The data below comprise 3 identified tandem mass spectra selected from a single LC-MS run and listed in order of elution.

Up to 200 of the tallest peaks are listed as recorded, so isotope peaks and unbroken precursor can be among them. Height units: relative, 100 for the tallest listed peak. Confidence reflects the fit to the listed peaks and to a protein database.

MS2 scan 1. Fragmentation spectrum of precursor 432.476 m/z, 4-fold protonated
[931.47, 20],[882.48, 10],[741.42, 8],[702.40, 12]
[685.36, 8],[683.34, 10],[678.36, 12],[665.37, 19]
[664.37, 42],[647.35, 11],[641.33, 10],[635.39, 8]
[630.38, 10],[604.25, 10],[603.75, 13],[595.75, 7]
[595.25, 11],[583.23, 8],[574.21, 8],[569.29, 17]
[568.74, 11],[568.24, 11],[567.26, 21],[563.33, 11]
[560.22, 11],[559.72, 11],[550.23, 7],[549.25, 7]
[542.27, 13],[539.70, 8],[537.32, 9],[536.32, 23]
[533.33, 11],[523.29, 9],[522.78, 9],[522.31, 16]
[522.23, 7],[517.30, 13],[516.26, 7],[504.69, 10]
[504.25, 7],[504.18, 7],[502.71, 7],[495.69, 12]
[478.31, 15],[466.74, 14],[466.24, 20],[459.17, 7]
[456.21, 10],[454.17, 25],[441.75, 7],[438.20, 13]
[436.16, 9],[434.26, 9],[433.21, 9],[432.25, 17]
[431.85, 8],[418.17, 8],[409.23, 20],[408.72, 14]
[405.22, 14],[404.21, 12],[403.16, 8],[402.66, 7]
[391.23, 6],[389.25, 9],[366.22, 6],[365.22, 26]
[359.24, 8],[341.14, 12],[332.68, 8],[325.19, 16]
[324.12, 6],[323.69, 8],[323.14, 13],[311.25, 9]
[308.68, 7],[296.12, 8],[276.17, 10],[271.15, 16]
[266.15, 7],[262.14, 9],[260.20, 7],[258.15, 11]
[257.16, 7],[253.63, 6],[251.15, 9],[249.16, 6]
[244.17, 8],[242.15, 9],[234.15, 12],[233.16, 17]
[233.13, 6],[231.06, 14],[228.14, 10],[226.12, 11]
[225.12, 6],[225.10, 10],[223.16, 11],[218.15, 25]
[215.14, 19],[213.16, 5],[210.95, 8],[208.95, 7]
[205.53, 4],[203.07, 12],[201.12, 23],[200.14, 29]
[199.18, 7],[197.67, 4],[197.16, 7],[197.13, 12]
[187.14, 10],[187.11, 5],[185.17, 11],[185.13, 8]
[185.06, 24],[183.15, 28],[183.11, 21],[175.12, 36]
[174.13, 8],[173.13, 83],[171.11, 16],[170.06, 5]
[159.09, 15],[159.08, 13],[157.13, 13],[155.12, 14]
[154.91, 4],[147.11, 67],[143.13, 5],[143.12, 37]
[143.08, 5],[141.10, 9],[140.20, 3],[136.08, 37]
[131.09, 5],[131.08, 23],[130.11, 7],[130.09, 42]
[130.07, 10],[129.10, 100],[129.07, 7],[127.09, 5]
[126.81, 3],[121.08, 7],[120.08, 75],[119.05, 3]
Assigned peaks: 147.11: y1 +K, 218.15: y2 +A, 365.22: y3 +F, 183.11: y3^2, 478.31: y4 +I, 702.40: y6 +SH, 408.72: y7^2 +N, 931.47: y8 +D, 466.24: y8^2, 522.78: y9^2 +I, 231.06: b2 +DD, 456.21: b4 +KP, 569.29: b5 +I, 683.34: b6 +N, 129.10: y1-18, 130.09: y1-17, 200.14: y2-18, 201.12: y2-17, 685.36: y6-17, 341.14: b3-18, 438.20: b4-18, 203.07: a2, 325.19: int PIN, 454.17: int DNSH, 120.08: immonium F, 121.08: immonium F 13C, 130.11: y1-18 13C, 131.09: y1-17 13C, 466.74: y8^2 13C, 523.29: y9^2 13C
Leading candidate: DDKPINIDNSHIFAK
Reliability: 99%
Runners-up: none found
Theoretical neutral mass: 1725.8686 Da

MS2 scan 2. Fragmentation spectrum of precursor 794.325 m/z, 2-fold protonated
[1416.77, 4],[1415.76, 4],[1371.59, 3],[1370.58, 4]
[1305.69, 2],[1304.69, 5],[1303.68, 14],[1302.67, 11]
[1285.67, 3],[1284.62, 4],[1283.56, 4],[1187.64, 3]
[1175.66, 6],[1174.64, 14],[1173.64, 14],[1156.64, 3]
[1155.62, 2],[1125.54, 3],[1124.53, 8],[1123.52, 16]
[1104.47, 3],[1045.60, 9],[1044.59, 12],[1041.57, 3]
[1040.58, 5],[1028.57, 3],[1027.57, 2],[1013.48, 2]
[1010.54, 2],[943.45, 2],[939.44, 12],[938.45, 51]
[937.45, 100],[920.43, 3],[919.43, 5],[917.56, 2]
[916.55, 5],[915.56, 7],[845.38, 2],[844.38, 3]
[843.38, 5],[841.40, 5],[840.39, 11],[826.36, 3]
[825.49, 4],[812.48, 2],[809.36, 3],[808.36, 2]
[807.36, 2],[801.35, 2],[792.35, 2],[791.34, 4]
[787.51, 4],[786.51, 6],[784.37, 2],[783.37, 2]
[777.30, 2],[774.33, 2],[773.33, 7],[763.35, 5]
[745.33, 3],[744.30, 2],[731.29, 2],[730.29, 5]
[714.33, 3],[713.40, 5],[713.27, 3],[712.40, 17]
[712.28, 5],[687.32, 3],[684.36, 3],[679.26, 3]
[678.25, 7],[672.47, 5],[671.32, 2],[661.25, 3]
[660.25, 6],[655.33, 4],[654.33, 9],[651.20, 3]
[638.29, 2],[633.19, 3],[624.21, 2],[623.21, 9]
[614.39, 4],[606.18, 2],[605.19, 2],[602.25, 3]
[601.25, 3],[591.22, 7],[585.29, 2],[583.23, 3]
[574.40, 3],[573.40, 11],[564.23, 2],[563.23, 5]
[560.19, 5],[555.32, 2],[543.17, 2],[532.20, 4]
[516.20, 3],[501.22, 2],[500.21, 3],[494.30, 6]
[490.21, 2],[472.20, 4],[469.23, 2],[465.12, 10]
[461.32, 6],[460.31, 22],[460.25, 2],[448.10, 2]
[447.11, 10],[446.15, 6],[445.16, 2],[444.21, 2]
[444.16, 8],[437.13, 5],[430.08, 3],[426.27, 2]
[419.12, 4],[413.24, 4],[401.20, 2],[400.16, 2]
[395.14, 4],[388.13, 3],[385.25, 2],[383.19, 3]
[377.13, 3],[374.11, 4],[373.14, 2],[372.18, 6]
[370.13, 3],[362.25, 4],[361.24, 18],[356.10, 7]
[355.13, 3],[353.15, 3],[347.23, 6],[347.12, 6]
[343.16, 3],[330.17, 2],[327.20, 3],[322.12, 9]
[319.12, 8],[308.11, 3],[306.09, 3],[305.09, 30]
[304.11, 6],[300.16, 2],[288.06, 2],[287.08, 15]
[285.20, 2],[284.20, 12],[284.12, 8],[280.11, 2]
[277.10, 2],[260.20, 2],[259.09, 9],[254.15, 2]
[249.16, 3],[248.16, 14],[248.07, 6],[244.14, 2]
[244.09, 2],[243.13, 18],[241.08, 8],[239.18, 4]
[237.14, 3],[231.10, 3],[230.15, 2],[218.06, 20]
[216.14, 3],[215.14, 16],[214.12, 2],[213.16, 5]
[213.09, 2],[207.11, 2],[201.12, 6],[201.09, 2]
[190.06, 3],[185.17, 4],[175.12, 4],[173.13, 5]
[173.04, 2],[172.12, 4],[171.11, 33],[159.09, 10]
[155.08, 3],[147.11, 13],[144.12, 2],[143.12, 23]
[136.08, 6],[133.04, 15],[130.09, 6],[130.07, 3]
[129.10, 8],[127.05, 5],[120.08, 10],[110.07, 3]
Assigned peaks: 147.11: y1 +K, 260.20: y2 +I, 347.23: y3 +S, 494.30: y4 +F, 654.33: y5 +C[+57.0215], 783.37: y6 +E, 840.39: y7 +G, 937.45: y8 +P, 469.23: y8^2, 1123.52: y9 +W, 1283.56: y10 +C[+57.0215], 1370.58: y11 +S, 218.06: b2 +C[+57.0215]G, 305.09: b3 +S, 465.12: b4 +C[+57.0215], 651.20: b5 +W, 129.10: y1-18, 130.09: y1-17, 919.43: y8-18, 287.08: b3-18, 447.11: b4-18, 633.19: b5-18, 133.04: a1, 190.06: a2, 277.10: a3, 437.13: a4, 623.21: a5, 284.12: int PGE, 377.13: int C[+57.0215]FS-18, 395.14: int C[+57.0215]FS, 444.16: int PGEC[+57.0215], 591.22: int PGEC[+57.0215]F, 678.25: int PGEC[+57.0215]FS, 120.08: immonium F, 159.09: immonium W, 306.09: b3 13C, 445.16: int PGEC[+57.0215] 13C, 624.21: a5 13C, 655.33: y5 13C, 679.26: int PGEC[+57.0215]FS 13C, 784.37: y6 13C, 841.40: y7 13C, 920.43: y8-18 13C, 938.45: y8 13C, 939.44: y8 13C2, 1124.53: y9 13C, 1125.54: y9 13C2, 1371.59: y11 13C
Leading candidate: C[+57.0215]GSC[+57.0215]WPGEC[+57.0215]FSIK
Reliability: 99%
Runners-up: none found
Theoretical neutral mass: 1586.6316 Da
Likely also present: AHAEQTWYSFQESPTPSAIVK, 3+, precursor 793.06. Ions: 614.39: y6, 638.29: b6, 812.48: y8, 1303.68: y12

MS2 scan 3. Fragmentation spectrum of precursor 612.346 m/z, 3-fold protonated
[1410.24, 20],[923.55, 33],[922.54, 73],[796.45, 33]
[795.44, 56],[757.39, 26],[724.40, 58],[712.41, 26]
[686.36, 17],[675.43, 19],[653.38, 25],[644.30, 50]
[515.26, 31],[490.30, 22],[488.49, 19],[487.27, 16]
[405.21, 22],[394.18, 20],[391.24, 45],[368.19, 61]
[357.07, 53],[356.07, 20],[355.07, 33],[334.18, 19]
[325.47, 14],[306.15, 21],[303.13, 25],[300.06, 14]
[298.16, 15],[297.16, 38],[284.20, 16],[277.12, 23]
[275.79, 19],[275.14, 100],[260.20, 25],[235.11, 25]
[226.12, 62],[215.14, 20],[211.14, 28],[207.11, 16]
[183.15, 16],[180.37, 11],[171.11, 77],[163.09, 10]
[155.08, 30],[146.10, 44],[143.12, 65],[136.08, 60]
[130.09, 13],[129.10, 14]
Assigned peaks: 260.20: y2 +LK, 391.24: y3 +M, 490.30: y4 +V, 653.38: y5 +Y, 724.40: y6 +A, 795.44: y7 +A, 171.11: b2 +AV, 284.20: b3 +L, 129.10: y1-18, 130.09: y1-17, 143.12: a2, 226.12: int PGA, 297.16: int PGAA, 306.15: int AAY, 334.18: int AYV, 368.19: int PGAAA, 394.18: int YVM, 405.21: int AAYV, 515.26: int PGAAAF, 136.08: immonium Y, 298.16: int PGAA 13C, 796.45: y7 13C
Leading candidate: AVLPGAAAFEIAAYVMLK
Reliability: 90%
Runners-up: none found
Theoretical neutral mass: 1834.0063 Da

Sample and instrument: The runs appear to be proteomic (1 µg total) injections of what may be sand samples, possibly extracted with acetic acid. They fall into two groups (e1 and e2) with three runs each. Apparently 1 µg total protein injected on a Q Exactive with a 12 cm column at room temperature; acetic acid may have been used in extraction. The proteins had been digested by trypsin. Dissociation method: HCD.